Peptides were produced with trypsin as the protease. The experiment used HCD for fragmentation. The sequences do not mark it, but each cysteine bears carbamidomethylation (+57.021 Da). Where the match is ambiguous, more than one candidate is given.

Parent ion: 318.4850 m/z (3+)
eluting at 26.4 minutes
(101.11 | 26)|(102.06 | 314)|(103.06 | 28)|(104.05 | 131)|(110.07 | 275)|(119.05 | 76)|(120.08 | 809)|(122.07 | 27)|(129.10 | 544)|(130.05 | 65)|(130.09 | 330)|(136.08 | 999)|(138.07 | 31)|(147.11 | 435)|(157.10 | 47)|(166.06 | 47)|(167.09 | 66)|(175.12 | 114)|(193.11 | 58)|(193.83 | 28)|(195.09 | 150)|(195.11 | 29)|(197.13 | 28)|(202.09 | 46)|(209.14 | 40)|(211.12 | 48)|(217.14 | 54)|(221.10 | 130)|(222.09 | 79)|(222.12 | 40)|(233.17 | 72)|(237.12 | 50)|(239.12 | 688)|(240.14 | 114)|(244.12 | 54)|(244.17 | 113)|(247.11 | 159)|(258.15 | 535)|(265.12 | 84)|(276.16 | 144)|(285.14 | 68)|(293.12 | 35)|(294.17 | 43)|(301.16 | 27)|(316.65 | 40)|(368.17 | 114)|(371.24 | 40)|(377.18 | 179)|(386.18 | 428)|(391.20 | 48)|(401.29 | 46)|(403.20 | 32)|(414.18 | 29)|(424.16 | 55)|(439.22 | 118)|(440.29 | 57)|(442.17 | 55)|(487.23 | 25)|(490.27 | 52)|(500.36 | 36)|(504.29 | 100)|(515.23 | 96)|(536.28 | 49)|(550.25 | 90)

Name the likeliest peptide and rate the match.
THFEYEK, probability 98%

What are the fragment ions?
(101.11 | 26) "immonium K"|(102.06 | 314) "immonium E"|(103.06 | 28) "unassigned"|(104.05 | 131) "unassigned"|(110.07 | 275) "immonium H"|(119.05 | 76) "unassigned"|(120.08 | 809) "immonium F"|(122.07 | 27) "unassigned"|(129.10 | 544) "y1-H2O"|(130.05 | 65) "unassigned"|(130.09 | 330) "y1-NH3"|(136.08 | 999) "immonium Y"|(138.07 | 31) "unassigned"|(147.11 | 435) "y1"|(157.10 | 47) "unassigned"|(166.06 | 47) "unassigned"|(167.09 | 66) "unassigned"|(175.12 | 114) "unassigned"|(193.11 | 58) "unassigned"|(193.83 | 28) "unassigned"|(195.09 | 150) "unassigned"|(195.11 | 29) "unassigned"|(197.13 | 28) "unassigned"|(202.09 | 46) "unassigned"|(209.14 | 40) "unassigned"|(211.12 | 48) "a2"|(217.14 | 54) "unassigned"|(221.10 | 130) "b2-H2O"|(222.09 | 79) "unassigned"|(222.12 | 40) "unassigned"|(233.17 | 72) "unassigned"|(237.12 | 50) "unassigned"|(239.12 | 688) "b2"|(240.14 | 114) "unassigned"|(244.12 | 54) "unassigned"|(244.17 | 113) "unassigned"|(247.11 | 159) "unassigned"|(258.15 | 535) "y2-H2O"|(265.12 | 84) "int EY-CO"|(276.16 | 144) "y2"|(285.14 | 68) "int HF"|(293.12 | 35) "int EY"|(294.17 | 43) "unassigned"|(301.16 | 27) "unassigned"|(316.65 | 40) "unassigned"|(368.17 | 114) "b3-H2O"|(371.24 | 40) "unassigned"|(377.18 | 179) "unassigned"|(386.18 | 428) "b3"|(391.20 | 48) "unassigned"|(401.29 | 46) "unassigned"|(403.20 | 32) "unassigned"|(414.18 | 29) "int HFE"|(424.16 | 55) "unassigned"|(439.22 | 118) "y3"|(440.29 | 57) "unassigned"|(442.17 | 55) "unassigned"|(487.23 | 25) "a4"|(490.27 | 52) "unassigned"|(500.36 | 36) "unassigned"|(504.29 | 100) "unassigned"|(515.23 | 96) "b4"|(536.28 | 49) "unassigned"|(550.25 | 90) "y4-H2O"

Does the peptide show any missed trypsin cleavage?
No.

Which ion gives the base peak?
m/z 136.08 is labelled immonium Y, which refers to the immonium ion of tyrosine.

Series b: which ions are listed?
b2, b3 and b4.